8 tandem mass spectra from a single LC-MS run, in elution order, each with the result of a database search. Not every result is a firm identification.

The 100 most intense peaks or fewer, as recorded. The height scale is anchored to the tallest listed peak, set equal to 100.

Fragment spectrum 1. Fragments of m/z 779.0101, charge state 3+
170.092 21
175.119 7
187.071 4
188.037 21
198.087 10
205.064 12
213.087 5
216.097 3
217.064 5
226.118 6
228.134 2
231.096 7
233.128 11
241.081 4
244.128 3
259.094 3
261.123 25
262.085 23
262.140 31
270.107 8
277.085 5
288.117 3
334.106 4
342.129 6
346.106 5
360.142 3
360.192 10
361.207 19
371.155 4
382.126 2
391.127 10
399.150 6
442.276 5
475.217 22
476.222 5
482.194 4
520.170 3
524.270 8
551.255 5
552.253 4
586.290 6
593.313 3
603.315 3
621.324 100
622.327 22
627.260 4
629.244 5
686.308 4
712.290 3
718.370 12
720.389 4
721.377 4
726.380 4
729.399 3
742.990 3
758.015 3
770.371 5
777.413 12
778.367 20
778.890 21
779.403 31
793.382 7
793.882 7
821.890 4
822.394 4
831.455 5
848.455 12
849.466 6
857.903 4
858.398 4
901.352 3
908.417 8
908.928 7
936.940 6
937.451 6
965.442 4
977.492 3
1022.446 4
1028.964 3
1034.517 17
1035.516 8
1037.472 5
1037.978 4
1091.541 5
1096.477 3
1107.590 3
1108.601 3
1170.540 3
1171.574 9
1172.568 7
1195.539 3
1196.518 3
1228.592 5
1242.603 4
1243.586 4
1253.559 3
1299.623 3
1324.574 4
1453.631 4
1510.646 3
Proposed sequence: [Carbamidomethyl]-GM[Oxidation]EETEGTNAAHGEAGVPYVDK
ID confidence: likely, 80%
Fragment assignments:
mz,ion
187.071,internal EG
198.087,b2-CH4SO+
213.087,internal ET-H2O
216.097,internal TN
228.134,internal AGV
231.096,internal ET
233.128,internal PY-CO
241.081,internal EE-H2O
244.128,y2-H2O+
259.094,internal EE
261.123,internal PY
262.085,b2+
262.140,y2+
270.107,internal TEG-H2O
277.085,internal M[Oxidation]E
288.117,internal TEG
342.129,internal EET-H2O
360.142,internal EET
360.192,internal VPY
361.207,y3+
391.127,b3+
475.217,internal PYVD
476.222,internal PYVD isotope
520.170,b4+
524.270,y4+
586.290,y11++
603.315,y5-H2O+
621.324,y5+
622.327,y5+ isotope
720.389,y6+
793.382,y16++
793.882,y16++ isotope
848.455,y8+
849.466,y8+ isotope
857.903,y17++
858.398,y17++ isotope
977.492,y9+
1028.964,y20-NH3++
1034.517,y10+
1035.516,y10+ isotope
1037.472,y20++
1037.978,y20++ isotope
1171.574,y11+
1172.568,y11+ isotope
1242.603,y12+

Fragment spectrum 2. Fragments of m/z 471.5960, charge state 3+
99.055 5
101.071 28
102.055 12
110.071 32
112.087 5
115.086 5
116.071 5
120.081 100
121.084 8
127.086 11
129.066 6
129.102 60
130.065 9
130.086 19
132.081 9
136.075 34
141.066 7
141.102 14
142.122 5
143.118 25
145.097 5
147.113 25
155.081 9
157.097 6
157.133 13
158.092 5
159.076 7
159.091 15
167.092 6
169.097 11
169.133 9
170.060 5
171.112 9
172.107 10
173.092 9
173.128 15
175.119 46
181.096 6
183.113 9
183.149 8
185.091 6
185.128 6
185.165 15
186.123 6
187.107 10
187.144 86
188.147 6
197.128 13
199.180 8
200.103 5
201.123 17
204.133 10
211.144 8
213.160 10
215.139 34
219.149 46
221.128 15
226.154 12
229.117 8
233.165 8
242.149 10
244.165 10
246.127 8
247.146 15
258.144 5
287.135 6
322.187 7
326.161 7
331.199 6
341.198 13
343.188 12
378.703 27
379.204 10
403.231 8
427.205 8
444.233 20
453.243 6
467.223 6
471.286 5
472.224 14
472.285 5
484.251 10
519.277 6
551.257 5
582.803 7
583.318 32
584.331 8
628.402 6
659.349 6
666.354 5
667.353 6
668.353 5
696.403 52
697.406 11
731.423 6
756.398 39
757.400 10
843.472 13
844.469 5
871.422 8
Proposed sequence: TLLTLDPSD[Carbamidomethyl]PKR
ID confidence: unlikely, 30%
Alternatives: TLLTLDPSDPK[Carbamidomethyl]R [unlikely, 5%]
The fragments leave the site open.
Fragment assignments under the best match:
mz,ion
112.087,R-NH3 immonium
158.092,y1-NH3+
175.119,y1+
187.144,a2+
188.147,a2+ isotope
197.128,b2-H2O+
215.139,b2+
378.703,y6++
379.204,y6++ isotope
659.349,y5+
756.398,y6+
757.400,y6+ isotope
871.422,y7+

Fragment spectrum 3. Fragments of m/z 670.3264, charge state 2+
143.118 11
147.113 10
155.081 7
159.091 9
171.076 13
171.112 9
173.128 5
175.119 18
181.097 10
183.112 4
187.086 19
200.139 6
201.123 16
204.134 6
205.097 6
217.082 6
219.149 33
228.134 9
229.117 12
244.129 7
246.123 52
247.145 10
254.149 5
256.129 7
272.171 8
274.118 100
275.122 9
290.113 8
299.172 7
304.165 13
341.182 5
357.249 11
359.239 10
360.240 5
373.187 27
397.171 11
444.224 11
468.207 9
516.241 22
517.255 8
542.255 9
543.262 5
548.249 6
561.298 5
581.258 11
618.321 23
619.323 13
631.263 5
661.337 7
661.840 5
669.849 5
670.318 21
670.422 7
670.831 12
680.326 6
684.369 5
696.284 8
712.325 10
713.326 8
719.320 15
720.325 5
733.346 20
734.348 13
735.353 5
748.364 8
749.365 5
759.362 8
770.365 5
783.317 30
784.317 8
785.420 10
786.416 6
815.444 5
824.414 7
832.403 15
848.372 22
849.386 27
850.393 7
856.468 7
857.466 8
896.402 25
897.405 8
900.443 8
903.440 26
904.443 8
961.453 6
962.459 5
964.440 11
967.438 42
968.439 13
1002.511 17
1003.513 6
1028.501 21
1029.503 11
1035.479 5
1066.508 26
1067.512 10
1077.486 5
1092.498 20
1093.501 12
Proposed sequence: VFGADTSLEM[Oxidation]PR via the M+1 peak
ID confidence: probable, 90%
Mods: oxidation on M10
Protein match: Uncharacterized protein (PHATRDRAFT_54686, B7G2A6)
Fragment assignments:
mz,ion
175.119,y1+
219.149,a2+
247.145,b2+
272.171,y2+
304.165,b3+
548.249,y4+
661.337,y5+
684.369,y6-CH4SO+
748.364,y6+
749.365,y6+ isotope
785.420,y7-CH4SO+
786.416,y7-CH4SO+ isotope
900.443,y8-CH4SO+
964.440,y8+
1028.501,y10-CH4SO+
1029.503,y10-CH4SO+ isotope
1035.479,y9+
1092.498,y10+
1093.501,y10+ isotope

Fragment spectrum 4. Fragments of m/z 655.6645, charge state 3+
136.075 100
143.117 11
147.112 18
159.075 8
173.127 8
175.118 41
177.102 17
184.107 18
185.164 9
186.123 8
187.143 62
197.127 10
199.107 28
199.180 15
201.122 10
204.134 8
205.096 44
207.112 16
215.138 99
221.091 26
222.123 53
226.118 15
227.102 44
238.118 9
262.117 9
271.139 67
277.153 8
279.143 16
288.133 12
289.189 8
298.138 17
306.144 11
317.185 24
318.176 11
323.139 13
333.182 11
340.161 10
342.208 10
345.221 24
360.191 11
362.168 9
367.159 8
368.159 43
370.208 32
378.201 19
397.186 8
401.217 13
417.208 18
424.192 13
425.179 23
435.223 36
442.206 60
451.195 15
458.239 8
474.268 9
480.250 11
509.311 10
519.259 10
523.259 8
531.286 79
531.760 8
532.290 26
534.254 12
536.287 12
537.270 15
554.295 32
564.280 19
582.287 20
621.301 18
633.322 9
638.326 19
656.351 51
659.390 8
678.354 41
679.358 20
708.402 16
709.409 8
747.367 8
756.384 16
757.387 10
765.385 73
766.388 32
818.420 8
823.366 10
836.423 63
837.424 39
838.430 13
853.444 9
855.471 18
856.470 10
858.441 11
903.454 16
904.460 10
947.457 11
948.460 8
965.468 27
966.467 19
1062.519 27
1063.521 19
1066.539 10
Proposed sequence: [Carbamidomethyl]-VNVKEEFPEASFGEVAR
ID confidence: likely, 70%
Fragment assignments:
mz,ion
175.118,y1+
271.139,b2+
288.133,internal ASF-H2O
298.138,internal PEA
306.144,internal ASF
342.208,a3+
345.221,y3+
370.208,b3+
474.268,y4+
531.286,y5+
531.760,y10++
532.290,y5+ isotope
534.254,internal KEEF
678.354,y6+
679.358,y6+ isotope
747.367,y7-H2O+
756.384,b6+
757.387,b6+ isotope
765.385,y7+
766.388,y7+ isotope
818.420,y8-H2O+
836.423,y8+
837.424,y8+ isotope
838.430,y8+ 2nd isotope
903.454,b7+
904.460,b7+ isotope
947.457,y9-H2O+
948.460,y9-H2O+ isotope
965.468,y9+
966.467,y9+ isotope
1062.519,y10+
1063.521,y10+ isotope

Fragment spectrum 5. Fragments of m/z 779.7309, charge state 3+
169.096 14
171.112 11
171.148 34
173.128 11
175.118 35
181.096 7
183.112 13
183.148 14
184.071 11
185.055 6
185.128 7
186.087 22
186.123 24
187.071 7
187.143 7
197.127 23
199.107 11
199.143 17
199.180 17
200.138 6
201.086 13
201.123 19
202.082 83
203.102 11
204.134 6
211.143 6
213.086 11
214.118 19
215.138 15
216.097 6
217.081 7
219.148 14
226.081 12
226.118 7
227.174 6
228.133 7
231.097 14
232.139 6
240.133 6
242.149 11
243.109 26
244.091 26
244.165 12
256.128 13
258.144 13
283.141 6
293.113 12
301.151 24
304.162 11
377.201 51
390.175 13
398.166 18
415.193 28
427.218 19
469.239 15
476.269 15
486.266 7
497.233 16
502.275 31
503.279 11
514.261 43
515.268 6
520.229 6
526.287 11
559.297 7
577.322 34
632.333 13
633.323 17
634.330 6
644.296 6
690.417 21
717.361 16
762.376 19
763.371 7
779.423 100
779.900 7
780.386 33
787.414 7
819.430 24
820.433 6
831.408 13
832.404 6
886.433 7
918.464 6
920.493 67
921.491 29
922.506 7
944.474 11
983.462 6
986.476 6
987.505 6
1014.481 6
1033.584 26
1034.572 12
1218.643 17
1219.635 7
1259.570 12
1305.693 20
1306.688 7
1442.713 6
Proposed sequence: SNVNVFGANQSGQITEITVTEK via the M+1 peak
ID confidence: confident, 99%
Mods: none
Protein match: Cytochrome f (petA, A0T0C9)
Fragment assignments:
mz,ion
184.071,b2-H2O+
185.055,b2-NH3+
202.082,b2+
243.109,internal GAN
258.144,y2-H2O+
283.141,b3-H2O+
301.151,b3+
377.201,y3+
390.175,internal FGAN
398.166,b4-NH3+
415.193,b4+
476.269,y4+
486.266,a5+
497.233,b5-NH3+
514.261,b5+
515.268,b5+ isotope
559.297,y5-H2O+
577.322,y5+
644.296,b6-NH3+
819.430,y7+
820.433,y7+ isotope
920.493,y8+
921.491,y8+ isotope
1014.481,b10-NH3+
1033.584,y9+
1218.643,y11+
1305.693,y12+
1306.688,y12+ isotope

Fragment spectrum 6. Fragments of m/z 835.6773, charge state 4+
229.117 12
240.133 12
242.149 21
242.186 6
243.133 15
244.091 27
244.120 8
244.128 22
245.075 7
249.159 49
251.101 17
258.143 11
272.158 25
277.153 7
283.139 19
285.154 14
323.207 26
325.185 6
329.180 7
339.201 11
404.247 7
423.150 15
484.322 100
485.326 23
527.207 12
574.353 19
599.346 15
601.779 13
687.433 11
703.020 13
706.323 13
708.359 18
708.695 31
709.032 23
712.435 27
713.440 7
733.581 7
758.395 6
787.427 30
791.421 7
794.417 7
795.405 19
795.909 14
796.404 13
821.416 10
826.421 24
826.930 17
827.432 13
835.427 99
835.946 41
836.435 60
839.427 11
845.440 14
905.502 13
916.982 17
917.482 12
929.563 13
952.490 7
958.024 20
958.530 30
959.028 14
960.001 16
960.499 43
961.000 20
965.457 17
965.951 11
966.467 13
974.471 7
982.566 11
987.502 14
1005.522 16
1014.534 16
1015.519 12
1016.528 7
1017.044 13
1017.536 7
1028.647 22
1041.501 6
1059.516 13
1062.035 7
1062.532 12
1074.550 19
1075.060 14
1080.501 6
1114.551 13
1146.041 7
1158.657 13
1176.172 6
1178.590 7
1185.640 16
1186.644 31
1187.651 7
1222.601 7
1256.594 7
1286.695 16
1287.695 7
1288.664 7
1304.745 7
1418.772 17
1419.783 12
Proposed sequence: SDYGYGDSGSPPKIPGGATLNFEVELLGLKEK via the M+1 peak
ID confidence: probable, 90%
Mods: none
Protein match: peptidylprolyl isomerase (PHATRDRAFT_23164, B7GAC9)
Fragment assignments:
mz,ion
258.143,y2-H2O+
404.247,y3+
423.150,b4+
574.353,y5+
687.433,y6+
835.427,parent++++
929.563,y8+
958.024,y18++
958.530,y18++ isotope
959.028,y18++ 2nd isotope
1028.647,y9+
1304.745,y11+
1418.772,y12+
1419.783,y12+ isotope

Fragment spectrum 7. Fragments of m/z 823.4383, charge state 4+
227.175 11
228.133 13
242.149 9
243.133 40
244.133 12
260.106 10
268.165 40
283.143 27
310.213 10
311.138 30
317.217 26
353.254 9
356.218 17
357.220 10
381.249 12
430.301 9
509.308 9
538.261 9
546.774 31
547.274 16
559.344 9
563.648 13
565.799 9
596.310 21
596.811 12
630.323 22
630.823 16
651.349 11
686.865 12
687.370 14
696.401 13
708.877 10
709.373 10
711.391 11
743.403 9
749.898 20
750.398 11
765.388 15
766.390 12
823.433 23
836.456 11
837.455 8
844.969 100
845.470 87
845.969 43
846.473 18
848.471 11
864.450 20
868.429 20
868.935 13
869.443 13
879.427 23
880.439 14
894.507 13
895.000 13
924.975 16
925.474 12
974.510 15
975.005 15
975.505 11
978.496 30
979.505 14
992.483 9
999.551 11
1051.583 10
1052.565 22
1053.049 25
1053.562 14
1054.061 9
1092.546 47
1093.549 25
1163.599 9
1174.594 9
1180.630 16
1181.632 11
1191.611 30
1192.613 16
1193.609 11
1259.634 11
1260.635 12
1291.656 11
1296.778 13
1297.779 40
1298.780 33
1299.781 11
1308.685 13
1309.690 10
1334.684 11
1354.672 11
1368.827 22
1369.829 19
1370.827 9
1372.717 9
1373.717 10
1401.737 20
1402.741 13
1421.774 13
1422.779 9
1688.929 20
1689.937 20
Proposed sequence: NVLSVHDVNNVYFVPGLLQEQNLHEILGK via the M+2 peak
ID confidence: confident, 99%
Mods: none
Protein match: CTP synthase (glutamine hydrolyzing) (PTTT1_LOCUS34962, A0A8J9S9G7)
Fragment assignments:
mz,ion
268.165,internal PGL
317.217,y3+
356.218,internal EIL
381.249,internal PGLL
430.301,y4+
509.308,internal PGLLQ
538.261,b10-NH3++
546.774,b10++
547.274,b10++ isotope
559.344,y5+
563.648,y15+++
596.310,b11++
596.811,b11++ isotope
696.401,y6+
711.391,y12++
765.388,b7+
766.390,b7+ isotope
836.456,y15-NH3++
844.969,y15++
845.470,y15++ isotope
845.969,y15++ 2nd isotope
846.473,y15++ 3rd isotope
864.450,b8+
894.507,y16++
895.000,y16++ isotope
978.496,b9+
979.505,b9+ isotope
1051.583,y9+
1092.546,b10+
1093.549,b10+ isotope
1163.599,y10-NH3+
1174.594,b11-NH3+
1180.630,y10+
1181.632,y10+ isotope
1191.611,b11+
1192.613,b11+ isotope
1193.609,b11+ 2nd isotope
1291.656,y11-NH3+
1308.685,y11+
1309.690,y11+ isotope
1354.672,b12+
1421.774,y12+
1422.779,y12+ isotope
1688.929,y15+
1689.937,y15+ isotope

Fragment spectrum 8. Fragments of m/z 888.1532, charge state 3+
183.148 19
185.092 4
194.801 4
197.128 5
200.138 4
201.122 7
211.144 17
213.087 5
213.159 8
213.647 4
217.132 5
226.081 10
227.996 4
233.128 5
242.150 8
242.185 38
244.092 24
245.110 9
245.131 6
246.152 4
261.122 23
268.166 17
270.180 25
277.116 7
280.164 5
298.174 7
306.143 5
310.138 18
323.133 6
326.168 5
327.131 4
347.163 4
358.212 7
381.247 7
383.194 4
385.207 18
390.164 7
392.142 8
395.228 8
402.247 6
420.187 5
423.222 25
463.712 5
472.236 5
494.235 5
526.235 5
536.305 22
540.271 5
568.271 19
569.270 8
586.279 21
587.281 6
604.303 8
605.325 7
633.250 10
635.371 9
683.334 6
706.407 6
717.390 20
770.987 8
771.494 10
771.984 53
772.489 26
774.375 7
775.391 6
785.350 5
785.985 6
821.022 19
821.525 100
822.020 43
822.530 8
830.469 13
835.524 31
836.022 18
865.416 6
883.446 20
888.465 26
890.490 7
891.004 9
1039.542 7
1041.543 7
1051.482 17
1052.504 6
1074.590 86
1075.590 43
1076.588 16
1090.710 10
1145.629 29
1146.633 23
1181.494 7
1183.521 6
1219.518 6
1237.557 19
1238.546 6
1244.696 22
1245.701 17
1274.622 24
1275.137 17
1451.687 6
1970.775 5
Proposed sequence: [Carbamidomethyl]-VIDSNPLSPPDLIVAPFLLSDINR
ID confidence: likely, 75%
Fragment assignments:
mz,ion
242.185,a2+
268.166,internal VAP
270.180,b2+
280.164,internal PLS-H2O
298.174,internal PLS
310.138,internal PPD
326.168,internal PDL
358.212,internal PFL
381.247,internal IVAP
385.207,b3+
395.228,internal PLSP
402.247,y3+
423.222,internal PPDL
472.236,b4+
536.305,internal PPDLI
568.271,b5-H2O+
569.270,b5-H2O+ isotope
586.279,b5+
587.281,b5+ isotope
604.303,y5+
635.371,internal PPDLIV
683.334,b6+
717.390,y6+
830.469,y7+
883.446,b8+
1074.590,y9+
1075.590,y9+ isotope
1076.588,y9+ 2nd isotope
1145.629,y10+
1146.633,y10+ isotope
1244.696,y11+
1245.701,y11+ isotope

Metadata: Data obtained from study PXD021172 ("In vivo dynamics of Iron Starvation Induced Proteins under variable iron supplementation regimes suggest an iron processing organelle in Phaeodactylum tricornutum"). The sample is from Phaeodactylum tricornutum. Experimental condition: material: cells. The proteins underwent trypsin digestion. The spectra were recorded on Q Exactive Plus.